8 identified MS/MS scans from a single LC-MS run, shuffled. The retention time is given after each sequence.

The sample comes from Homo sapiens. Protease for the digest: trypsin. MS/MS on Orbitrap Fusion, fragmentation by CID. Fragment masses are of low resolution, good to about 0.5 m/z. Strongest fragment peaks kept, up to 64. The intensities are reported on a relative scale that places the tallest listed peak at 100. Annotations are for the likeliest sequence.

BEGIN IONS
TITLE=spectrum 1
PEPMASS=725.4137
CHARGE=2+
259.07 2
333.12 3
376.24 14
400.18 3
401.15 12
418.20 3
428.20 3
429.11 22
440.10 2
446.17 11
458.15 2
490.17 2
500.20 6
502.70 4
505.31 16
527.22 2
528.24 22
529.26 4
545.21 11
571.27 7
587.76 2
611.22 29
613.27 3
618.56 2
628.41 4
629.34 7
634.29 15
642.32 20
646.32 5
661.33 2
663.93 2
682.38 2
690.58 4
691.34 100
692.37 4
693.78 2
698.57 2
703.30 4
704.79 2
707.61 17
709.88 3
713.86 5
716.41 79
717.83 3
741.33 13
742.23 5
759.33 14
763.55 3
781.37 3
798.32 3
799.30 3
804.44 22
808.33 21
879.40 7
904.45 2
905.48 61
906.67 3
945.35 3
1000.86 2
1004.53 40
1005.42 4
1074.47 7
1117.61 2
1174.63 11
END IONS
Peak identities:
376.24 → y1 +K[TMT6plex]
505.31 → y2 +E
634.29 → y3 +E
691.34 → y4 +G
804.44 → y5 +I
905.48 → y6 +T
1004.53 → y7 +V
502.70 → y7^2
1117.61 → y8 +I
1174.63 → y9 +G
587.76 → y9^2
661.33 → y10^2 +F
333.12 → b3 +QFG
446.17 → b4 +I
545.21 → b5 +V
646.32 → b6 +T
759.33 → b7 +I
945.35 → b9 +GE
1074.47 → b10 +E
259.07 → b2-NH3
428.20 → b4-H2O
429.11 → b4-NH3
527.22 → b5-H2O
528.24 → b5-NH3
629.34 → b6-NH3
741.33 → b7-H2O
798.32 → b8-H2O
418.20 → a4
716.41 → p-H2O^2
529.26 → b5-NH3+i
692.37 → y4+i
742.23 → b7-H2O+i
906.67 → y6+i
1005.42 → y7+i
Top candidate: QFGIVTIGEEK[TMT6plex]
Estimated confidence: almost certain
Alternative assignments: none close
RT (min): 107.7

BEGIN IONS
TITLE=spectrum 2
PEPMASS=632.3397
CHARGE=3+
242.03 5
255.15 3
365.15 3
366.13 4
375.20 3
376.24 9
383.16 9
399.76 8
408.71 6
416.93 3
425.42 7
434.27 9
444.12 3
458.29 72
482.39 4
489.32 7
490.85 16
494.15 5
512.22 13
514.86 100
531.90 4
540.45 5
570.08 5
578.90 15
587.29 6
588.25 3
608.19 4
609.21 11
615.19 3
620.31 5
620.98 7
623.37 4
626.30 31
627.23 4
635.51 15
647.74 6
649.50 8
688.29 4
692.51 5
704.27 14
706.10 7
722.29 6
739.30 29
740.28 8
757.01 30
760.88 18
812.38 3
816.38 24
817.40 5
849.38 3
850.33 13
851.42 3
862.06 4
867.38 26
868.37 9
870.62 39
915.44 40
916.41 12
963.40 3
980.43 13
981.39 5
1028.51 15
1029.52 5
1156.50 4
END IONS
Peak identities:
255.15 → y2 +VH
383.16 → y3 +Q
512.22 → y4 +E
739.30 → y6 +LN
867.38 → y7 +Q
434.27 → y7^2
980.43 → y8 +I
490.85 → y8^2
540.45 → y9^2 +V
458.29 → b2 +[TMT6plex]-DL
587.29 → b3 +E
688.29 → b4 +T
816.38 → b5 +Q
915.44 → b6 +V
1028.51 → b7 +I
514.86 → b7^2
1156.50 → b8 +Q
578.90 → b8^2
635.51 → b9^2 +L
692.51 → b10^2 +N
757.01 → b11^2 +E
870.62 → b13^2 +QV
365.15 → y3-H2O
366.13 → y3-NH3
494.15 → y4-H2O
608.19 → y5-H2O
609.21 → y5-NH3
722.29 → y6-NH3
849.38 → y7-H2O
850.33 → y7-NH3
963.40 → y8-NH3
588.25 → b3+i
740.28 → y6+i
817.40 → b5+i
851.42 → y7-NH3+i
868.37 → y7+i
916.41 → b6+i
981.39 → y8+i
1029.52 → b7+i
Top candidate: [TMT6plex]-DLETQVIQLNEQVH
Estimated confidence: almost certain
Alternative assignments: none close
RT (min): 120.8

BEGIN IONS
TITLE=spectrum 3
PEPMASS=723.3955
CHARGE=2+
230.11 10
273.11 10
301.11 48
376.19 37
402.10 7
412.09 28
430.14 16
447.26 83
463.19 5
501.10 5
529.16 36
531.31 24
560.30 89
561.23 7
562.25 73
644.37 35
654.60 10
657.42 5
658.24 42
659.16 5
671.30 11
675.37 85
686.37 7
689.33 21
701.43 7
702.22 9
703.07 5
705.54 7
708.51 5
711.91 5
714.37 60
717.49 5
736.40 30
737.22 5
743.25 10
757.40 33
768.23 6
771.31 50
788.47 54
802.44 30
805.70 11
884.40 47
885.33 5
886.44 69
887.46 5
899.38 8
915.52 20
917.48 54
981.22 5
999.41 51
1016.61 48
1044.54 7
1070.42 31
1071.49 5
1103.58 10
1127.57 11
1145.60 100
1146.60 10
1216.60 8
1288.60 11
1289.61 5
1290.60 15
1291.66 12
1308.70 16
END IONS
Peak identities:
376.19 → y1 +K[TMT6plex]
447.26 → y2 +A
562.25 → y3 +D
675.37 → y4 +L
788.47 → y5 +I
917.48 → y6 +E
1016.61 → y7 +V
1145.60 → y8 +E
1308.70 → y9 +Y
301.11 → b2 +HY
430.14 → b3 +E
529.16 → b4 +V
658.24 → b5 +E
771.31 → b6 +I
884.40 → b7 +L
999.41 → b8 +D
1070.42 → b9 +A
657.42 → y4-H2O
899.38 → y6-H2O
1127.57 → y8-H2O
1290.60 → y9-H2O
412.09 → b3-H2O
273.11 → a2
402.10 → a3
501.10 → a4
714.37 → p-H2O^2
659.16 → b5+i
885.33 → b7+i
1071.49 → b9+i
1146.60 → y8+i
Top candidate: HYEVEILDAK[TMT6plex]
Estimated confidence: almost certain
Alternative assignments: none close
RT (min): 75.5

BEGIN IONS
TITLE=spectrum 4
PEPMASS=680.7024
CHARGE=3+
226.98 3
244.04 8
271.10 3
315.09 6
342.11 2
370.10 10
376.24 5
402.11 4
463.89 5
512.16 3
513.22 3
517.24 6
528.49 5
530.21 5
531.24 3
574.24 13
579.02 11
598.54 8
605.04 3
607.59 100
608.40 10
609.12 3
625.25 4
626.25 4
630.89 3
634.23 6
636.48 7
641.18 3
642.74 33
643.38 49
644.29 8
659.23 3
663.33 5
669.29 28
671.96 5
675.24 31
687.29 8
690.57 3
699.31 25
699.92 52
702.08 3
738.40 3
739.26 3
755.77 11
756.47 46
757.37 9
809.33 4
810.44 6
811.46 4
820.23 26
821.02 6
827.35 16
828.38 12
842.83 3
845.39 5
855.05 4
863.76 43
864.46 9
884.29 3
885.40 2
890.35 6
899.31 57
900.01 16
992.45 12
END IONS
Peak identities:
376.24 → y1 +K[TMT6plex]
579.02 → y9^2
607.59 → y10^2 +G
699.31 → y12^2 +LA
755.77 → y13^2 +L
820.23 → y14^2 +Q
863.76 → y15^2 +S
899.31 → y16^2 +A
244.04 → b2 +DQ
315.09 → b3 +A
402.11 → b4 +S
530.21 → b5 +Q
756.47 → b7 +LL
827.35 → b8 +A
598.54 → y10-H2O^2
738.40 → b7-H2O
810.44 → b8-NH3
642.74 → y17^3 or y11^2
757.37 → b7+i
811.46 → b8-NH3+i
Top candidate: DQASQLLAGTEATLGHAK[TMT6plex]
Estimated confidence: almost certain
Alternative assignments: none close
RT (min): 117.0

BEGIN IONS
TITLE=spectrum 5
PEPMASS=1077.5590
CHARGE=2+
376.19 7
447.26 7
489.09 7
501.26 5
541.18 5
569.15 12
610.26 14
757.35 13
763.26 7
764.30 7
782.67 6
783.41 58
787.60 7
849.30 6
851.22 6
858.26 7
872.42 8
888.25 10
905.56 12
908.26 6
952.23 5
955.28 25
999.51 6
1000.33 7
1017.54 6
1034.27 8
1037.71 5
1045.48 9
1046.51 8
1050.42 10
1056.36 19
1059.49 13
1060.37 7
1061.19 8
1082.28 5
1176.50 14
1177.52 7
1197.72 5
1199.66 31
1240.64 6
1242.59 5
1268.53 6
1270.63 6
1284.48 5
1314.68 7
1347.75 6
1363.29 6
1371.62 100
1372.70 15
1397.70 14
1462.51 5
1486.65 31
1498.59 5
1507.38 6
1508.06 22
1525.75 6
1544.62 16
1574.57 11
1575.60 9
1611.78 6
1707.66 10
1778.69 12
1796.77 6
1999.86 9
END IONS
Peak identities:
376.19 → y1 +K[TMT6plex]
447.26 → y2 +A
610.26 → y3 +Y
757.35 → y4 +F
999.51 → y6 +LE
1199.66 → y8 +EA
1314.68 → y9 +D
1371.62 → y10 +G
1486.65 → y11 +D
569.15 → b4
783.41 → b6 +VD
955.28 → b8 +GD
1268.53 → b11 +EAL
1397.70 → b12 +E
1544.62 → b13 +F
1707.66 → b14 +Y
1778.69 → b15 +A
905.56 → y15-H2O^2
541.18 → a4
1056.36 → a9
1240.64 → a11
1372.70 → y10+i
Top candidate: [TMT6plex]-PGGQVDGDEALEFYAK[TMT6plex]
Estimated confidence: almost certain
Alternative assignments: none close
RT (min): 122.2

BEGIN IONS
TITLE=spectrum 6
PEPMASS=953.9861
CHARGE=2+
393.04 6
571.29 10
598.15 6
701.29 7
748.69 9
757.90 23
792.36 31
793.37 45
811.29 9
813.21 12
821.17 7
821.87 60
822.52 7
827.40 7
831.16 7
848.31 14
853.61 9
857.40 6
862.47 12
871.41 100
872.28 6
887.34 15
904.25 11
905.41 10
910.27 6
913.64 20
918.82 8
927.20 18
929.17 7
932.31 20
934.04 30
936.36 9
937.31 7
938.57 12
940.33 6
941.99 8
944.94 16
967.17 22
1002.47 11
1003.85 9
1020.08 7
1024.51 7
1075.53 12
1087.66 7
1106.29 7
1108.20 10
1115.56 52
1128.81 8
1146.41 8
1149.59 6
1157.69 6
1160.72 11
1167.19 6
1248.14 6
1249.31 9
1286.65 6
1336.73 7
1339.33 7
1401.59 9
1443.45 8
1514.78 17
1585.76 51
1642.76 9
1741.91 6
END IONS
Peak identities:
393.04 → y4
792.36 → y8
905.41 → y9 +L
571.29 → b3 +[TMT6plex]-VIE
1002.47 → b7
1115.56 → b8 +L
1286.65 → b10 +GN
1401.59 → b11 +D
1514.78 → b12 +L
1585.76 → b13 +A
1642.76 → b14 +G
1741.91 → b15 +V
1087.66 → a8
887.34 → y9-H2O or b6
944.94 → p-H2O^2
Top candidate: [TMT6plex]-VIESTQDLGNDLAGVM[Oxidation]
Estimated confidence: almost certain
Alternative assignments: none close
RT (min): 138.4

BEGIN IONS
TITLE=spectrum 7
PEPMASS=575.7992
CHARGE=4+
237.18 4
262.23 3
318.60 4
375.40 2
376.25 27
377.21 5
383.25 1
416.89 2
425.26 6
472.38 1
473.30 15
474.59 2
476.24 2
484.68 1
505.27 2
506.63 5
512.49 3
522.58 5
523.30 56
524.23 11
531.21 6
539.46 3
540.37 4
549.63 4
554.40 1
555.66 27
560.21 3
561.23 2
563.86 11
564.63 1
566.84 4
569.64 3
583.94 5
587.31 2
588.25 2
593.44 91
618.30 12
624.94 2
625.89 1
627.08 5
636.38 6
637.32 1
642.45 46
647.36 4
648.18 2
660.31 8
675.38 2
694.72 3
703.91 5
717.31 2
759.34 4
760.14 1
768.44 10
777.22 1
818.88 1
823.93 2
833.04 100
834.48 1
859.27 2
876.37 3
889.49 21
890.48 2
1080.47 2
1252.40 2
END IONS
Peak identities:
376.25 → y1 +K[TMT6plex]
523.30 → y2 +F
262.23 → y2^2
636.38 → y3 +I
1080.47 → b9
624.94 → b11^2 +PA
703.91 → b13^2 +AS
768.44 → b14^2 +E
833.04 → b15^2 +E
555.66 → b15^3
889.49 → b16^2 +I
593.44 → b16^3
642.45 → b17^3 +F
618.30 → y3-H2O
759.34 → b14-H2O^2
377.21 → y1+i
524.23 → y2+i
637.32 → y3+i
Top candidate: STHEFLHEVPAASEEIFK[TMT6plex]
Estimated confidence: almost certain
Alternative assignments: none close
RT (min): 103.3

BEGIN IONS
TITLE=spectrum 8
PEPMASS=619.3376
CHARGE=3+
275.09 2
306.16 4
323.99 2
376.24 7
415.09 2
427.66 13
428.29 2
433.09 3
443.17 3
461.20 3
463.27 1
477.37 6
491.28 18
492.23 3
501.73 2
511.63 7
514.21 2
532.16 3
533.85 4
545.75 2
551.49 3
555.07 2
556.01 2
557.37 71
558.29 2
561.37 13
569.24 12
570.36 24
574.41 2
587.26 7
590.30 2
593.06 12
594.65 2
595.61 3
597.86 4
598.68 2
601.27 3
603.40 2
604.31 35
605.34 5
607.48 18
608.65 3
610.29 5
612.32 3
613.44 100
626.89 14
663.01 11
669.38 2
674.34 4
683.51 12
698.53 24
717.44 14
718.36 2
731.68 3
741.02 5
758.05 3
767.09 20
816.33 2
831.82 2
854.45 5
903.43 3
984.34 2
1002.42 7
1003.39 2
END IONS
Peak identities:
376.24 → y1 +K[TMT6plex]
491.28 → y2 +D
604.31 → y3 +I
717.44 → y4 +L
854.45 → y5 +H
427.66 → y5^2
612.32 → y9^2
663.01 → y10^2 +T
698.53 → y11^2 +A
767.09 → y12^2 +H
557.37 → y13^3 +H
461.20 → b4
532.16 → b5 +A
903.43 → b9
1002.42 → b10 +V
501.73 → b10^2
570.36 → b11^2 +H
626.89 → b12^2 +L
683.51 → b13^2 +I
741.02 → b14^2 +D
306.16 → b3-H2O
561.37 → b11-H2O^2
613.44 → p-H2O^3
492.23 → y2+i
605.34 → y3+i
718.36 → y4+i
1003.39 → b10+i
Top candidate: ADHHATNGVVHLIDK[TMT6plex]
Estimated confidence: almost certain
Alternative assignments: none close
RT (min): 41.6